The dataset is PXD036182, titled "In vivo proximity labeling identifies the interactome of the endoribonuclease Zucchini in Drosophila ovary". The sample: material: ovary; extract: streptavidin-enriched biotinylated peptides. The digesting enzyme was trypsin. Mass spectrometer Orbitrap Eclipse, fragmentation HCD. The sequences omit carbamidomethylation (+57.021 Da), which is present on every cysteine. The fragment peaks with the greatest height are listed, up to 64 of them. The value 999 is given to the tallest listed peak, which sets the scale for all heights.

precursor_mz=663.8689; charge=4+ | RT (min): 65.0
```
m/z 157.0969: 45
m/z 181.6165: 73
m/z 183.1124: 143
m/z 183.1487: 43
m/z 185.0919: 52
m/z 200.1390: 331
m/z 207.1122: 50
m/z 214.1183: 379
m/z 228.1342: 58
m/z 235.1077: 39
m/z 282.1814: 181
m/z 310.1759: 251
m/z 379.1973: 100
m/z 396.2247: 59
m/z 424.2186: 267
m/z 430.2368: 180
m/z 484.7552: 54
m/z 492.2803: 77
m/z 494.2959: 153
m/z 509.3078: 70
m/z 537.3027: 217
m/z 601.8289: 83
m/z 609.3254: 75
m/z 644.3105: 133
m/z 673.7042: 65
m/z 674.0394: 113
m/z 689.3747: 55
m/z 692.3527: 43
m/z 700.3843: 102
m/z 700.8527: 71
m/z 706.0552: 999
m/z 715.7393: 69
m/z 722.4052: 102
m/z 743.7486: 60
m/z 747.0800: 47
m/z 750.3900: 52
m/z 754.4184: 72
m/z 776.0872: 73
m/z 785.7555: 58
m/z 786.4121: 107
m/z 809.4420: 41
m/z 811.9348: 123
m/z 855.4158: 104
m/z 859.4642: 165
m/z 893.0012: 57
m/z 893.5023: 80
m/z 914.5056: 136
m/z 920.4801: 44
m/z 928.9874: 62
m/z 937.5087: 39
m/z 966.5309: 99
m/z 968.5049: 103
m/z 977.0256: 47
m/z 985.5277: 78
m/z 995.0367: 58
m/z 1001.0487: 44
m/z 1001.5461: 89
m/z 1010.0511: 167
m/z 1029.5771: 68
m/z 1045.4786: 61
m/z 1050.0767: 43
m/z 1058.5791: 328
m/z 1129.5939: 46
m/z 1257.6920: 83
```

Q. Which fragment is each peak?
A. 494.30 y4; 609.33 y5 +D; 722.41 y6 +I; 859.46 y7 +H; 430.24 y7 2+; 601.83 y10 2+ +SQK; 893.00 y15 2+; 966.53 y16 2+ +F; 1010.05 y17 2+ +S; 673.70 y17 3+; 1058.58 y18 2+ +P; 706.06 y18 3+; 743.75 y19 3+ +I; 310.18 b3 +[-17.0265]-QVV; 424.22 b4 +N; 537.30 b5 +I; 1001.05 y17-H2O 2+; 1001.55 y17-NH3 2+; 183.11 a2; 282.18 a3; 396.22 a4; 509.31 a5; 157.10 int PS-CO; 185.09 int PS; 200.14 int NI-CO; 207.11 int SF-CO; 214.12 int VN; 228.13 int NI; 235.11 int SF; 674.04 y17 3+ isotope; 893.50 y15 2+ isotope

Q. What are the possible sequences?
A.
- [-17.0265]-QVVNIPSFVVRLDSQKHIDFSLK: 0.99